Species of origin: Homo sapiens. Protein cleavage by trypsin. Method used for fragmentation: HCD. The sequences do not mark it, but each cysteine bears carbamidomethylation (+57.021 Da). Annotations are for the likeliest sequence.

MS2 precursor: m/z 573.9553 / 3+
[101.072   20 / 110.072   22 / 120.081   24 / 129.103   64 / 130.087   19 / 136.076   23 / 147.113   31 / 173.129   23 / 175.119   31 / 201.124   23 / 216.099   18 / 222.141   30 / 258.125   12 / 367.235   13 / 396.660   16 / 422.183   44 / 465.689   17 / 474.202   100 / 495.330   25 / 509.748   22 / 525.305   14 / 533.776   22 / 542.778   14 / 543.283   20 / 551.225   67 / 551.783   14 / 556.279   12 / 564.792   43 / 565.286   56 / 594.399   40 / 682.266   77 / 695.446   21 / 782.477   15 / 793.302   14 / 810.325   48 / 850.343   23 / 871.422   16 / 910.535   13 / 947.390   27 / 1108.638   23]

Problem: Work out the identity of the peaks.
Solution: 175.119 = y1 +R | 422.183 = y3 +SC | 551.225 = y4 +E | 682.266 = y5 +M | 810.325 = y6 +Q | 495.330 = b5 | 594.399 = b6 +V | 695.446 = b7 +T | 782.477 = b8 +S | 910.535 = b9 +Q | 793.302 = y6-NH3 | 396.660 = y6-H2O++ | 367.235 = internal PVGL | 101.072 = Q immonium

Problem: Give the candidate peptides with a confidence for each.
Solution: KPVGLVTSQQMESCR
Probability: 0.99

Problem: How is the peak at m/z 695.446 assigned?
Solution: The m/z 695.446 peak is b7, meaning the first 7 residues (KPVGLVT), charge 1+.

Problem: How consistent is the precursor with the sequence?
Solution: That is an error of -0.2 ppm, since the calculated m/z is 573.9554.